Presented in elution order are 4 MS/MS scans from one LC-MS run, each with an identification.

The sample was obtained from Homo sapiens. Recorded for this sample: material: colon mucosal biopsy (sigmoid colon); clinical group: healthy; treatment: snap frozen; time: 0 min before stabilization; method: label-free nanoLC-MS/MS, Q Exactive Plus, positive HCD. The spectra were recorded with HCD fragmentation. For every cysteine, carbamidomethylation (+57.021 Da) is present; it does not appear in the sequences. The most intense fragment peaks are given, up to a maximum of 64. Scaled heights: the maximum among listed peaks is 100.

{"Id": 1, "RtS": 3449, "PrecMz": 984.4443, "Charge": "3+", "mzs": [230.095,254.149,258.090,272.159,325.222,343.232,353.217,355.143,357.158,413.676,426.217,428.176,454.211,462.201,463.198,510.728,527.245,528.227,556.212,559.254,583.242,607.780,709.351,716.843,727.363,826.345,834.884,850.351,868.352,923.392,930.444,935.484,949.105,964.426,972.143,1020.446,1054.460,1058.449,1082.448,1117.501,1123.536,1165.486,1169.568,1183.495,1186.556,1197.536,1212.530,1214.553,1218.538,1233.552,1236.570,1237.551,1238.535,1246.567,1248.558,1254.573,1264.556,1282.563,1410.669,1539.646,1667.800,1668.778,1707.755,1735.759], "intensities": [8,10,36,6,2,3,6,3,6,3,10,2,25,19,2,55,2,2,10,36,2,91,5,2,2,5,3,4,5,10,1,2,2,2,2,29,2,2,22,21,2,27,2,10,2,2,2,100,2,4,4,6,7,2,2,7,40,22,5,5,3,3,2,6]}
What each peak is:
826.35,y6
413.68,y6²⁺
923.39,y7
462.20,y7²⁺
1020.45,y8
510.73,y8²⁺
1117.50,y9
559.25,y9²⁺
1214.55,y10
607.78,y10²⁺
1410.67,y12
1254.57,y22²⁺
1197.54,y10-NH3
230.10,int. PC-CO
258.09,int. PC
355.14,int. PCP
357.16,int. VPC
428.18,int. PSQD
454.21,int. VPCP
527.25,int. PSQDV
Candidate peptides:
#1 [Acetyl]-HYTNPSQDVTVPCPVPPPPPCCHPR (90%)
Elemental formula: C128H191N37O38S3

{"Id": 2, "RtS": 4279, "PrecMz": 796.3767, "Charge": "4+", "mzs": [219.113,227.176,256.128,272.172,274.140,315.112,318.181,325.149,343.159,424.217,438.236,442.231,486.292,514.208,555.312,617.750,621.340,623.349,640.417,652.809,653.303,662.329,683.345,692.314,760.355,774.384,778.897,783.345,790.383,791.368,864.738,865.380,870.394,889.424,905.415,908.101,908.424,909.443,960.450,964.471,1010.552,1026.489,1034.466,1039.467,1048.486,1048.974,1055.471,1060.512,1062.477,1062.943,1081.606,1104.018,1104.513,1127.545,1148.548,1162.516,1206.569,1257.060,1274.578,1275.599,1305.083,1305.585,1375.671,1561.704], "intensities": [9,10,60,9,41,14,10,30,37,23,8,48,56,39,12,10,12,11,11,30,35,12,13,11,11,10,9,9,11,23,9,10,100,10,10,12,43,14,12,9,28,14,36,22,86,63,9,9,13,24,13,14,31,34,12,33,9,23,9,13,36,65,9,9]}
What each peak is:
486.29,y4
623.35,y5
1026.49,y9
1127.55,y10
1375.67,y12
1561.70,y14
1048.49,y18²⁺
1305.08,y23²⁺
870.39,y23³⁺
908.10,y24³⁺
274.14,b3
1039.47,y18-H2O²⁺
1104.02,y19-NH3²⁺
256.13,b3-H2O
343.16,b4-H2O
442.23,b5-H2O
555.31,b6-H2O
315.11,int. PGC
514.21,int. PGCAQ
1104.51,y19-NH3²⁺ M+1
1305.59,y23²⁺ M+1
Candidate peptides:
#1 SVSSVLPGCAQPWNHGETFTCTAAHPELK at M+1 (90%)
Elemental formula: C138H209N39O44S2

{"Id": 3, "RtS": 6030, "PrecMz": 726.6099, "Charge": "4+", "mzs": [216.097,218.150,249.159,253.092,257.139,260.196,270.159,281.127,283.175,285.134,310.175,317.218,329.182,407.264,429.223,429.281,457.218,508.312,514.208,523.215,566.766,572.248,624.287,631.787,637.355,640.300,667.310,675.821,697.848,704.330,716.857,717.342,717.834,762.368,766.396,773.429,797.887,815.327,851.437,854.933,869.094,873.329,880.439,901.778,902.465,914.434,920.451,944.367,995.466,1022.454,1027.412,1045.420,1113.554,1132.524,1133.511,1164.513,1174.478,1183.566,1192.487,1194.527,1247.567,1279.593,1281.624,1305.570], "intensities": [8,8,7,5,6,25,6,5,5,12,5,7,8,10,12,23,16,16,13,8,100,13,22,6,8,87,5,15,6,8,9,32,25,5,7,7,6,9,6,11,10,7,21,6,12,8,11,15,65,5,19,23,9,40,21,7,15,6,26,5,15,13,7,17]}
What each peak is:
260.20,y2
407.26,y3
508.31,y4
637.36,y5
766.40,y6
880.44,y7
995.47,y8
1132.52,y9
566.77,y9²⁺
1279.59,y10
640.30,y10²⁺
675.82,y11²⁺
310.18,y5-H2O²⁺
631.79,y10-NH3²⁺
667.31,y11-NH3²⁺
717.34,y12-H2O²⁺
717.83,y12-NH3²⁺
253.09,int. HD
257.14,int. FH-CO
285.13,int. FH
457.22,int. TAFH
Candidate peptides:
#1 PRLVRPEVDVMCTAFHDNEETFLK (90%)
Elemental formula: C127H199N35O39S2

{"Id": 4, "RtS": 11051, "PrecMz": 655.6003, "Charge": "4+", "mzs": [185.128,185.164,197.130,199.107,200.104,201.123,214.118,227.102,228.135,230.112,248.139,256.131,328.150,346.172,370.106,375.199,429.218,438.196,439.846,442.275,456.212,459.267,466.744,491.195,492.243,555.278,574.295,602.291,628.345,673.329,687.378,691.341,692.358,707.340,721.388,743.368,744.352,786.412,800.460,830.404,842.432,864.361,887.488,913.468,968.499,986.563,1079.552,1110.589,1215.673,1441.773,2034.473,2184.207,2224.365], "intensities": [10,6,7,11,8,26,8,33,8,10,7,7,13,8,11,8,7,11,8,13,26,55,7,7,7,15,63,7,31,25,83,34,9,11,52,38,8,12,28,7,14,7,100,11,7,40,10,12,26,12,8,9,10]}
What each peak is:
459.27,y4
574.30,y5
687.38,y6
800.46,y7
887.49,y8
986.56,y9
1215.67,y11
1441.77,y13
721.39,y13²⁺
492.24,b5
691.34,b7
1079.55,b10
256.13,b3-H2O
602.29,b6-H2O
673.33,b7-H2O
786.41,b8-H2O
185.13,int. AL
197.13,int. VP
199.11,int. PE-CO
200.10,int. AQ
201.12,int. SL
227.10,int. PE
228.14,int. QV
230.11,int. TQ
328.15,int. PET
456.21,int. PETQ
555.28,int. PETQV
Candidate peptides:
#1 TATFAQALQFVPETQVSLLDNGLR (90%)
Elemental formula: C117H187N31O37